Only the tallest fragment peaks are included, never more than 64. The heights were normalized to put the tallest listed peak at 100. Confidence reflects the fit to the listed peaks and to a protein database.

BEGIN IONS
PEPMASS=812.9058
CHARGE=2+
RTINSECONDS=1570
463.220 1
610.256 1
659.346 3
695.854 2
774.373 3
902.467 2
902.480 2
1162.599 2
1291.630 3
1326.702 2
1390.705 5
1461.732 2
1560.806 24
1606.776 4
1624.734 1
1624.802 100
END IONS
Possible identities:
1. YAVEM(+15.99)LKDQEQVR (confidence 99%)
PTMs: oxidation on M5
Formula: C69H113N19O24S
Mass error: +2.7 ppm
Explained intensity: 80%
Cleavages seen: 8 of 12
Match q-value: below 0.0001
Organism: Chryseobacterium nematophagum
Measured neutral mass: 1623.797 Da
Matched peaks: parent+ 1624.802, y11+ 1390.705, y6+ 774.373, y5+ 659.346, y10+ 1291.630, y12+ 1461.732, y11++ 695.854, y9+ 1162.599, y11-CH4SO+ 1326.702, y7+ 902.467, b5+ 610.256, b4+ 463.220

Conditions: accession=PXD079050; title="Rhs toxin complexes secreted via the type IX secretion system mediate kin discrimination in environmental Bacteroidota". The sample comes from Chryseobacterium nematophagum. Sample conditions: material: culture supernatant (secreted proteins); time: overnight culture; extract: TCA precipitation. Digested with trypsin. MS used: timsTOF HT.